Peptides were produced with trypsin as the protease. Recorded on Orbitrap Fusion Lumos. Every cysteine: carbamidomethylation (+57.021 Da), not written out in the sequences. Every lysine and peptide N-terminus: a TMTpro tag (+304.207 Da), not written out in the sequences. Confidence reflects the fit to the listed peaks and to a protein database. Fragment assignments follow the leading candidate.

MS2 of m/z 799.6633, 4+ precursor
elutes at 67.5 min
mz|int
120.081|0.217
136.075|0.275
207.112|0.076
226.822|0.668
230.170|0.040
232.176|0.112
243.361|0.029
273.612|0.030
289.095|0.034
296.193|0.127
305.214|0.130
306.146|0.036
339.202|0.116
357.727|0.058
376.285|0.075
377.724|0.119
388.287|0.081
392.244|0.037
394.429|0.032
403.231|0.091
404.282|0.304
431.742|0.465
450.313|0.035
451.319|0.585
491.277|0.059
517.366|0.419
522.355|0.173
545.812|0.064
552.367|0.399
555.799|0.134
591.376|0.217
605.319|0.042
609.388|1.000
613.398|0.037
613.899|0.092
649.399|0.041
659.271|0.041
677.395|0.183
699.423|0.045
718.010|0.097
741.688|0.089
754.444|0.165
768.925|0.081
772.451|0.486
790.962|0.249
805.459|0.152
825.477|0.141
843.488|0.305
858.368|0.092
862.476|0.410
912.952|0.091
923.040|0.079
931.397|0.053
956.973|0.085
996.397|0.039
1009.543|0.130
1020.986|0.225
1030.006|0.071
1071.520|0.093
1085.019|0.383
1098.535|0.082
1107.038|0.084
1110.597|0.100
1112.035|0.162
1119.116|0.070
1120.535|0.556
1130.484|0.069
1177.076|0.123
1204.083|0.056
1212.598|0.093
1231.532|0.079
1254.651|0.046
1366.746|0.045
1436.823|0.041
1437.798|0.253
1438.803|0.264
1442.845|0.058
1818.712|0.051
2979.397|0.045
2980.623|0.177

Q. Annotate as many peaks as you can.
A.
451.319: y1 +K
552.367: y2 +T
609.388: y3 +G
772.451: y4 +Y
843.488: y5 +A
605.319: y14^3+
404.282: b1 +V
517.366: b2 +I
677.395: b3 +C
805.459: b4 +Q
862.476: b5 +G
1009.543: b6 +F
1110.597: b7 +T
1254.651: b9 +GS
912.952: b14^2+
1020.986: b16^2+ +SE
1085.019: b17^2+ +Q
1120.535: b18^2+ +A
1177.076: b19^2+ +I
1212.598: b20^2+ +A
591.376: y3-H2O
296.193: y3-H2O^2+
754.444: y4-H2O
377.724: y4-H2O^2+
825.477: y5-H2O
1112.035: b18-NH3^2+
1204.083: b20-NH3^2+
376.285: a1
649.399: a3
289.095: int(CQ)
306.146: int(GFT)
120.081: imm F
136.075: imm Y
305.214: cleaved tag

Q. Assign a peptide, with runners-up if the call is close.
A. VICQGFTGSQGTFHSEQAIAYGTK
Certainty: very high

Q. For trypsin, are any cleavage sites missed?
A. No.

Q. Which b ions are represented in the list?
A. b1, b2, b3, b4, b5, b6, b7, b9, b14, b16, b17, b18, b19 and b20.